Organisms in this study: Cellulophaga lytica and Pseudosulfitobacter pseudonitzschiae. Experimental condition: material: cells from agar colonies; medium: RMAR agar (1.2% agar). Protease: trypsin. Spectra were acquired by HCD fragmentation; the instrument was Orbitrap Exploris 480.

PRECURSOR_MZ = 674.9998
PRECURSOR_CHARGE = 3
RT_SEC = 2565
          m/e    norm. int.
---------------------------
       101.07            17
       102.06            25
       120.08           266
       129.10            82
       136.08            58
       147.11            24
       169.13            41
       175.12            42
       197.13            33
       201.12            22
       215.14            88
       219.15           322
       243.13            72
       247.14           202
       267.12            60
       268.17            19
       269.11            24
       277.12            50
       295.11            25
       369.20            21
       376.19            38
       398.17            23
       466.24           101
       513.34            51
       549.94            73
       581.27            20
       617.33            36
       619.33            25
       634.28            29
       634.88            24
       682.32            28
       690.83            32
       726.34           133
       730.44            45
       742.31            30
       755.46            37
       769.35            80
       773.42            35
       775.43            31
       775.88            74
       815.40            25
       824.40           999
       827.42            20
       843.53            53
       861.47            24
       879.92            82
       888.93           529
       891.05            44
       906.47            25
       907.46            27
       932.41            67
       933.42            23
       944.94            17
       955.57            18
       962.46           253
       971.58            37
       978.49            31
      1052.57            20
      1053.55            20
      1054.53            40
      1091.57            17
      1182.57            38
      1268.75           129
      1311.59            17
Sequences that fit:
* VFEPVALEAIYSTDYQR with a sodium ion in place of a proton (+21.982 Da) (unlocalised) [0.90]
Protein: Phosphoglycerate mutase (Celly_2650, F0R9X2)
Protein positions: 72-88
Observed mass: 2021.978 Da
What each peak is:
101.07: Q immonium
102.06: E immonium
120.08: F immonium
136.08: Y immonium
169.13: int PV-CO
175.12: y1
197.13: int PV
219.15: a2
247.14: b2
268.17: int PVA
277.12: int FE
376.19: b3
466.24: y3
549.94: y14+++
581.27: y4
634.28: y10++
682.32: y5
690.83: y11++
726.34: y12++
769.35: y6
775.88: y13++
815.40: y14-H2O++
824.40: y14++
879.92: y15-H2O++
888.93: y15++
932.41: y7
962.46: y16++
978.49: b9
1091.57: b10